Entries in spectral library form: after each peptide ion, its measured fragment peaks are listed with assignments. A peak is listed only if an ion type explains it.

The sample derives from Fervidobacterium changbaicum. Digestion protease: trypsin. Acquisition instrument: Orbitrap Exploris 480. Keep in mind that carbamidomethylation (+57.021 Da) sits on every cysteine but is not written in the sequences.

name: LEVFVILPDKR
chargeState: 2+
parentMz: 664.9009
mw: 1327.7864
120.081 ... 999 imm F
175.119 ... 321 y1
215.138 ... 240 a2
243.133 ... 644 b2
303.212 ... 514 y2
342.202 ... 307 b3
515.297 ... 249 y4
628.378 ... 213 y5
741.458 ... 455 y6
840.529 ... 438 y7
987.601 ... 465 y8
1086.675 ... 214 y9
ID confidence: 99%

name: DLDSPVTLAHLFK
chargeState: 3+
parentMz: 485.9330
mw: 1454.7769
120.081 ... 120 imm F
129.102 ... 103 y1-H2O
130.086 ... 50 y1-NH3
147.112 ... 125 y1
201.123 ... 999 a2
229.118 ... 127 b2
294.181 ... 74 y2
298.176 ... 72 internal-PVT
322.186 ... 66 internal-LAH
423.232 ... 75 internal-TLAH
513.311 ... 134 y9++
544.320 ... 34 y4
619.352 ... 38 internal-PVTLAH
829.488 ... 325 y7
928.559 ... 105 y8
1025.615 ... 57 y9
ID confidence: 99%

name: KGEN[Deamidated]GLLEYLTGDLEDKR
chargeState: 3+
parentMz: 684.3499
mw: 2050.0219
136.076 ... 999 imm Y
169.096 ... 75 b2-NH3
175.119 ... 361 y1
186.124 ... 423 b2
274.104 ... 223 internal-TGD
303.214 ... 342 y2
330.690 ... 67 y5++
356.218 ... 67 internal-LLE
430.192 ... 125 b4
467.233 ... 132 y8++
600.295 ... 161 b6
660.366 ... 239 y5
713.391 ... 128 b7
775.385 ... 144 y6
832.412 ... 575 y7
842.427 ... 480 b8
933.462 ... 868 y8
1005.487 ... 426 b9
1046.557 ... 210 y9
1118.574 ... 131 b10
1209.600 ... 95 y10
ID confidence: 95%

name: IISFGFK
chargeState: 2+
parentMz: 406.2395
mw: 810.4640
120.081 ... 916 imm F
129.102 ... 467 y1-H2O
130.086 ... 132 y1-NH3
147.113 ... 326 y1
199.180 ... 968 a2
207.112 ... 77 internal-SF-CO
227.175 ... 135 b2
235.109 ... 114 internal-SF
292.128 ... 366 internal-SFG
294.181 ... 134 y2
351.202 ... 324 y3
498.271 ... 174 y4
585.303 ... 999 y5
698.387 ... 432 y6
ID confidence: 99%